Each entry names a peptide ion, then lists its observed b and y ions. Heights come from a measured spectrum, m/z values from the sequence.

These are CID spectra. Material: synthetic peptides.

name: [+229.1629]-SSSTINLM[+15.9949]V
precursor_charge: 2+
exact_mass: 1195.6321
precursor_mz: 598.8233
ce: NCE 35
      m/e rel. int. annotation
-----------------------------
  265.122        45        y2
  378.206        23        y3
  491.266         5        b3
  492.249        41        y4
  592.314         7        b4
  705.398        55        b5
  706.380        25        y6
  819.441        36        b6
  932.525       100        b7
$$$$

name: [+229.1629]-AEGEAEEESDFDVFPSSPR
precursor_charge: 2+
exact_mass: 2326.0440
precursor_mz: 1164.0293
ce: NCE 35
      m/e rel. int. annotation
-----------------------------
  359.204         2        y3
  430.250        14        b2
  487.271         5        b3
  526.264         6      y9++
  543.289        34        y5
  616.314        26        b4
  687.351        15        b5
  690.357        25        y6
  789.425       100        y7
  816.394        24        b6
  904.452         8        y8
  945.436        23        b7
 1051.521        77        y9
 1074.479        27        b8
 1253.580        23       y11
 1276.538        71       b10
 1382.622        17       y12
 1423.606         8       b11
 1511.665        18       y13
 1538.633        81       b12
 1637.702        28       b13
 1640.708        11       y14
 1711.745        20       y15
 1784.770        35       b14
 1840.787         2       y16
 1881.823         1       b15
 1897.809        15       y17
 1968.855         1       b16
$$$$

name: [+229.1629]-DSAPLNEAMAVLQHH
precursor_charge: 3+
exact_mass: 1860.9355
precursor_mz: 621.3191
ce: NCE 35
      m/e rel. int. annotation
-----------------------------
  293.136        11        y2
  317.177         5      y5++
  345.197        14        b1
  352.696         8      y6++
  418.216        19      y7++
  421.194        16        y3
  432.229         3        b2
  453.734        22      y8++
  503.266        68        b3
  518.256         5      y9++
  534.278        76        y4
  575.277        27     y10++
  600.319        49        b4
  633.347        62        y5
  680.346        16     y12++
  704.384       100        y6
  713.403        70        b5
  715.864         3     y13++
  759.380        16     y14++
  827.446        22        b6
  835.424        95        y7
  853.940        78     b14++
  906.461        32        y8
  956.489        16        b7
 1027.526        41        b8
 1035.504         5        y9
 1149.547         3       y10
 1158.566         3        b9
$$$$

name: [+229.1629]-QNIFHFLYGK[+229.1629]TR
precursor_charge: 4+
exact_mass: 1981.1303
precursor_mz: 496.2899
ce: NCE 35
      m/e rel. int. annotation
-----------------------------
  175.119         1        y1
  285.175         5     y5+++
  345.727         4      y4++
  358.229         4        b1
  417.578        58     y8+++
  427.258        17      y5++
  435.245        25      b5++
  466.601        13     y9+++
  472.272        26        b2
  483.800        30      y6++
  508.779        12      b6++
  557.335       100      y7++
  565.321         8      b7++
  569.664         6    b10+++
  585.356        40        b3
  603.347         6    b11+++
  625.864        74      y8++
  646.853         1      b8++
  690.446         1        y4
  699.398        39      y9++
  732.424        36        b4
  812.962         2     y11++
  853.509         1        y5
  869.483         1        b5
  966.593         1        y6
$$$$

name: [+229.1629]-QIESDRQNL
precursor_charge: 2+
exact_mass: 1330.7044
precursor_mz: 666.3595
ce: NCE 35
      m/e rel. int. annotation
-----------------------------
  358.229        38        b1
  471.313        28        b2
  479.761        41      b6++
  530.305        92        y4
  543.791        15      b7++
  600.355        95        b3
  645.331        15        y5
  687.387        10        b4
  732.363        38        y6
  802.414       100        b5
  861.406        26        y7
  958.516         8        b6
  974.490        36        y8
 1086.574         3        b7
$$$$

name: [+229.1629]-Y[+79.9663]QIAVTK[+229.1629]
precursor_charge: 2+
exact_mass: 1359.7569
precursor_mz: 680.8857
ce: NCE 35
      m/e rel. int. annotation
-----------------------------
  376.276        43        y1
  444.789         8      y6++
  473.200        30        b1
  477.323       100        y2
  576.392        48        y3
  601.258        39        b2
  647.429        66        y4
  714.343        41        b3
  760.513        24        y5
  785.380        54        b4
  884.448        75        b5
  888.572        28        y6
  985.496         5        b6
$$$$

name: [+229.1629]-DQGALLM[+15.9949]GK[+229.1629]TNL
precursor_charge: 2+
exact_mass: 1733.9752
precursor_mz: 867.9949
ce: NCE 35
      m/e rel. int. annotation
-----------------------------
  345.197        26        b1
  473.256        10        b2
  530.277         7        b3
  601.314        25        b4
  694.902        21      b9++
  695.900         4     y11++
  704.450         7        y4
  714.398        41        b5
  745.426        20     b10++
  761.472        31        y5
  802.448        61     b11++
  827.482       100        b6
  908.507        12        y6
  974.518        10        b7
 1021.591        14        y7
 1031.539         1        b8
 1134.675        11        y8
 1205.713         3        y9
 1262.734         8       y10
 1390.793        16       y11
$$$$

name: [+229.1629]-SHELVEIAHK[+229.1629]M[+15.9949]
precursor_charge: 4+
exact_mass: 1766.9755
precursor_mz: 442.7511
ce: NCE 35
      m/e rel. int. annotation
-----------------------------
  227.634        12      b2++
  292.156        59      b3++
  317.202         4        b1
  325.183         2     y6+++
  330.689         8      y3++
  348.698        33      b4++
  358.206        11     y7+++
  366.207        10      y4++
  395.900         5     y8+++
  398.232        10      b5++
  415.898         8     b9+++
  422.749        62      y5++
  454.261        41        b2
  462.753         5      b6++
  484.601         2    y10+++
  487.271        52      y6++
  519.295         7      b7++
  523.311         8        y2
  534.984         7    b10+++
  536.805       100      y7++
  554.814         5      b8++
  583.304        17        b3
  593.347        64      y8++
  623.343         1      b9++
  657.868        18      y9++
  660.370         4        y3
  696.388         4        b4
  731.407         2        y4
$$$$

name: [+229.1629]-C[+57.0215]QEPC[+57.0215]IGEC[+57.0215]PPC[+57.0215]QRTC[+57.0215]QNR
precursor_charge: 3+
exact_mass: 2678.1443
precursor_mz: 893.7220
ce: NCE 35
      m/e rel. int. annotation
-----------------------------
  390.201         8        b1
  417.220         2        y3
  417.704         1      y6++
  481.733         2      y7++
  518.259        10        b2
  577.251         5        y4
  610.275         3      y9++
  647.302        57        b3
  658.801        28     y10++
  678.299        10        y5
  738.816        63     y11++
  744.355         2        b4
  803.338         3     y12++
  831.848        11     y13++
  834.400         2        y6
  904.385        12        b5
  968.406         2     y15++
 1001.434         9     b14++
 1017.469       100        b6
 1074.491         4        b7
 1081.453         8     y17++
 1131.973         2     b16++
 1145.483         8     y18++
 1203.534        25        b8
 1253.024        32     b18++
 1363.564        14        b9
 1460.617         1       b10
$$$$

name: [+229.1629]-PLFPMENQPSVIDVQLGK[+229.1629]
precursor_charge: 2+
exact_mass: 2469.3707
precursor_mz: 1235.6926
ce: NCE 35
      m/e rel. int. annotation
-----------------------------
  376.276         8        y1
  433.297        20        y2
  440.307        40        b2
  546.381        20        y3
  587.375       100        b3
  594.363         2      y9++
  642.890         4     y10++
  674.440        22        y4
  684.428         5        b4
  706.919         2     y11++
  763.941         1     y12++
  773.508        70        y5
  815.469        15        b5
  828.462         5     y13++
  888.535        40        y6
  893.982         4     y14++
  942.509         4     y15++
  944.511        29        b6
 1001.619        32        y7
 1016.043         3     y16++
 1058.554        35        b7
 1072.585         3     y17++
 1100.688        62        y8
 1186.613        76        b8
 1187.720        68        y9
 1283.666         6        b9
 1284.772        92       y10
 1370.698         5       b10
 1412.831         7       y11
 1469.766        14       b11
 1526.874        22       y12
 1582.850        13       b12
 1655.917        10       y13
 1697.877        27       b13
 1786.957         4       y14
 1796.945        10       b14
 1884.010        58       y15
 1925.004         6       b15
$$$$

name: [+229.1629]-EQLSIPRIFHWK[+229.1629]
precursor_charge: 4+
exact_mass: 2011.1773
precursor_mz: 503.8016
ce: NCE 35
      m/e rel. int. annotation
-----------------------------
  281.681         6      y2++
  350.211         3      y3++
  359.213         3        b1
  376.276        41        y1
  404.912        10     y7+++
  442.606         2     y8+++
  471.617         4     y9+++
  480.287         1      y5++
  484.284        25    b10+++
  487.271        21        b2
  527.316         3      b7++
  546.310        20    b11+++
  551.998        18    y11+++
  562.355        53        y2
  583.858        10      b8++
  600.355         8        b3
  606.864        52      y7++
  657.393       100      b9++
  663.406        12      y8++
  687.387        13        b4
  699.414         2        y3
  706.922        23      y9++
  725.922        93     b10++
  763.464         2     y10++
  800.472         2        b5
$$$$

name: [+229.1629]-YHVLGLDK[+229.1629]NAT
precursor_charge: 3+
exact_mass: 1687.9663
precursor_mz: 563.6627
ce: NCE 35
      m/e rel. int. annotation
-----------------------------
  265.650        14      b2++
  315.184        57      b3++
  371.726        57      b4++
  400.237        71      b5++
  445.761        14      y6++
  456.779        43      b6++
  474.272         7      y7++
  514.292        43      b7++
  530.292       100        b2
  530.814        71      y8++
  629.361        57        b3
  662.403        21        y4
  692.921        79      b8++
  742.445        21        b4
  777.430        43        y5
  785.461         7     b10++
  799.466        14        b5
  890.514         7        y6
  947.536        36        y7
$$$$

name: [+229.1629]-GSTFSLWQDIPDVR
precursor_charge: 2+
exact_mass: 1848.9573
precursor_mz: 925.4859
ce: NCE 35
      m/e rel. int. annotation
-----------------------------
  274.187        24        y2
  374.224         2        b2
  389.214         2        y3
  475.271         3        b3
  486.267         8        y4
  599.351        52        y5
  622.340         7        b4
  709.372         9        b5
  714.378         3        y6
  822.456        15        b6
  842.437         4        y7
 1008.535        10        b7
 1028.516         8        y8
 1136.594         8        b8
 1141.600         4        y9
 1228.632         6       y10
 1251.621       100        b9
 1364.705        25       b10
 1375.700         3       y11
 1476.748         2       y12
 1563.780         1       y13
 1576.785        49       b12
 1675.853         2       b13
$$$$

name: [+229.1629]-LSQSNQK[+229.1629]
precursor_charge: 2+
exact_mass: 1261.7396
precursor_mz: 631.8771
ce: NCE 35
      m/e rel. int. annotation
-----------------------------
  343.254        40        b1
  353.208         2      y4++
  376.276        38        y1
  417.238         2      y5++
  430.286        23        b2
  460.754         2      y6++
  504.334        19        y2
  558.345        29        b3
  645.377        11        b4
  705.409        48        y4
  759.420        22        b5
  833.468        29        y5
  887.478        24        b6
  920.500       100        y6
$$$$